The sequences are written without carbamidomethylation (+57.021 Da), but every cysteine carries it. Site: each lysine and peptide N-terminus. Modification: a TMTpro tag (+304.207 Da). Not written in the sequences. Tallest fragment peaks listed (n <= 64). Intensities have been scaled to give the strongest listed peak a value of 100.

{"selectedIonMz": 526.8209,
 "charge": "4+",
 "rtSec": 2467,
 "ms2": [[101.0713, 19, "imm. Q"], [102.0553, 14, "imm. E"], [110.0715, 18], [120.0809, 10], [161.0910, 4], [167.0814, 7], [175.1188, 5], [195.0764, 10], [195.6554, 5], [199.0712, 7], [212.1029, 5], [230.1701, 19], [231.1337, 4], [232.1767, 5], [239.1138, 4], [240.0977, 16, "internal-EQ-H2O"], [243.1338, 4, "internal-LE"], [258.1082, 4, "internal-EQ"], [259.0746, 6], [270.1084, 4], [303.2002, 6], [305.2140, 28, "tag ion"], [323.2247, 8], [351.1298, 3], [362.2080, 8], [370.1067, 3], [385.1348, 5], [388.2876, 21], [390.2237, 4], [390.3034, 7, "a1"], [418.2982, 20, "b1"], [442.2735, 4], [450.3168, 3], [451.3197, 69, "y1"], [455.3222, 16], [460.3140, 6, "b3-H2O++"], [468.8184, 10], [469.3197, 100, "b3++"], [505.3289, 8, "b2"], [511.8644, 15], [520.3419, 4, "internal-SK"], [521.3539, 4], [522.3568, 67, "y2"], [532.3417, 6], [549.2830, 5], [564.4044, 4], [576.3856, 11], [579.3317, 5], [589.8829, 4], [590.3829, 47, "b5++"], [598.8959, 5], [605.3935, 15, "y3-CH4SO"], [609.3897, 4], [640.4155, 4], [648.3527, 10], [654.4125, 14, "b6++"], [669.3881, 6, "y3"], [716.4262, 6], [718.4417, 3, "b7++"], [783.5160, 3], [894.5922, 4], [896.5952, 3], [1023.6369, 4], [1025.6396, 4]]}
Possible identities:
* ISKLEQQM[+15.9949]AK (0.99)
Modifications: oxidation on M8
Formula: C74[13C]21H165N17[15N]6O26S
Theoretical neutral mass: 2103.2543 Da
Precursor error: +0.1 ppm
Bond coverage: 8 of 9
From protein: Coronin-1C (CORO1C, Q9ULV4)
Protein positions: 462-471
Taxon: Homo sapiens
Residues the ladder does not order: L4-E5

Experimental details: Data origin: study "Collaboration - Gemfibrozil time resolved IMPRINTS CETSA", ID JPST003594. organism=Homo sapiens. PC3 cells treated with gemfibrozil or DMSO, heat-challenged at several temperatures, soluble proteins digested, TMT16 labelled and pooled per temperature, fractionated offline, analysed on a Q Exactive. Sample conditions: strain: PC3; fraction: 18. Digestion protease: trypsin. Instrument and fragmentation method: Q Exactive, HCD.